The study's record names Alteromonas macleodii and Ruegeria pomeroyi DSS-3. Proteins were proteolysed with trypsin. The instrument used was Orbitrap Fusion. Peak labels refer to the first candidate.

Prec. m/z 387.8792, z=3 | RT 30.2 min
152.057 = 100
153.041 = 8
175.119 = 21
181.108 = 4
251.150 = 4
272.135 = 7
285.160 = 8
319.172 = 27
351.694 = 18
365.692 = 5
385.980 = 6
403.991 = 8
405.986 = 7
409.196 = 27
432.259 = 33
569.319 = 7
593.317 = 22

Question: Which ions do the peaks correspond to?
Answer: y1 = 175.119, y3 = 319.172, y4 = 432.259, y5 = 569.319, y5^2 = 285.160, b2 = 272.135, b3 = 409.196, b5 = 593.317, b6^2 = 365.692, internal HL = 251.150

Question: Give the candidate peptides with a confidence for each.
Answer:
* RDHLAHLGSR 99%

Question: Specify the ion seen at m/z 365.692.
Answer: m/z: 365.692 | Ion: b6^2 | Description: the first 6 residues (RDHLAH), charge 2+